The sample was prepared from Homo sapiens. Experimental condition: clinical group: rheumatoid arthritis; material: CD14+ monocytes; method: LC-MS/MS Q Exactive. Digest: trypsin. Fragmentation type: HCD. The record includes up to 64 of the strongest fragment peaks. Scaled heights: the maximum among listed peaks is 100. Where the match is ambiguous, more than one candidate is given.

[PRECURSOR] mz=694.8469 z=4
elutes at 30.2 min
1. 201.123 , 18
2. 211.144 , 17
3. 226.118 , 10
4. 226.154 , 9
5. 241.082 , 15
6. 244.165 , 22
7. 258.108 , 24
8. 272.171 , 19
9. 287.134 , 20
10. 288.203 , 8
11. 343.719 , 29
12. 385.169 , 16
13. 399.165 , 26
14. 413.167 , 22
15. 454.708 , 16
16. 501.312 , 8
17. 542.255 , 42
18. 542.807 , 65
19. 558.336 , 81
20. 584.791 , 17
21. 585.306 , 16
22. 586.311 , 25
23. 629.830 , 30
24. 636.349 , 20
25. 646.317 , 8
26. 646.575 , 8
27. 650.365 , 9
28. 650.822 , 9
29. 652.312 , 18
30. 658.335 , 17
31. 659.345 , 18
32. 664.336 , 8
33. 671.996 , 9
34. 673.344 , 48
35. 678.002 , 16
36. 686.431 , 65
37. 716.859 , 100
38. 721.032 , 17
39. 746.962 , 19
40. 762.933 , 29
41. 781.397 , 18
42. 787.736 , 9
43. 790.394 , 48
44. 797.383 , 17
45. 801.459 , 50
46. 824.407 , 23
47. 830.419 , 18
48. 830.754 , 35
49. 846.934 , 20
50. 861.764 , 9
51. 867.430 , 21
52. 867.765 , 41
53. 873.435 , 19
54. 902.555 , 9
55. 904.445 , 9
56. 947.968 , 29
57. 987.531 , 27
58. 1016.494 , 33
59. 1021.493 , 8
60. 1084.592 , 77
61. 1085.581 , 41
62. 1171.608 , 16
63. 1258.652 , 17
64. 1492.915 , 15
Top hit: SAQETVKHSDLFSSSSPWDKGTKPR as its M+1 isotope - probable
Mods: none
Molecular formula: C120H187N35O41
Calculated mass: 2774.3624 Da
Explained intensity: 68%
Order taken from the database: S1-Q3, E4-K7, T22-K23
Ions assigned:
1. 201.123 , 18 TV internal
2. 211.144 , 17 none
3. 226.118 , 10 none
4. 226.154 , 9 KP internal
5. 241.082 , 15 none
6. 244.165 , 22 none
7. 258.108 , 24 QE internal
8. 272.171 , 19 y2
9. 287.134 , 20 b3
10. 288.203 , 8 none
11. 343.719 , 29 y6^2+
12. 385.169 , 16 none
13. 399.165 , 26 PWD internal
14. 413.167 , 22 none
15. 454.708 , 16 none
16. 501.312 , 8 y4
17. 542.255 , 42 b10^2+
18. 542.807 , 65 y9^2+
19. 558.336 , 81 y5
20. 584.791 , 17 none
21. 585.306 , 16 none
22. 586.311 , 25 y10^2+
23. 629.830 , 30 y11^2+
24. 636.349 , 20 none
25. 646.317 , 8 none
26. 646.575 , 8 none
27. 650.365 , 9 none
28. 650.822 , 9 none
29. 652.312 , 18 none
30. 658.335 , 17 none
31. 659.345 , 18 none
32. 664.336 , 8 y12-18^2+
33. 671.996 , 9 none
34. 673.344 , 48 y12^2+
35. 678.002 , 16 y18^3+
36. 686.431 , 65 y6
37. 716.859 , 100 y13^2+
38. 721.032 , 17 none
39. 746.962 , 19 none
40. 762.933 , 29 none
41. 781.397 , 18 y14-18^2+
42. 787.736 , 9 none
43. 790.394 , 48 y14^2+
44. 797.383 , 17 none
45. 801.459 , 50 y7
46. 824.407 , 23 none
47. 830.419 , 18 y22^3+
48. 830.754 , 35 y22^3+ M+1
49. 846.934 , 20 y15^2+
50. 861.764 , 9 none
51. 867.430 , 21 none
52. 867.765 , 41 b24^3+
53. 873.435 , 19 none
54. 902.555 , 9 none
55. 904.445 , 9 y16^2+
56. 947.968 , 29 y17^2+
57. 987.531 , 27 y8
58. 1016.494 , 33 y18^2+
59. 1021.493 , 8 none
60. 1084.592 , 77 y9
61. 1085.581 , 41 none
62. 1171.608 , 16 y10
63. 1258.652 , 17 y11
64. 1492.915 , 15 none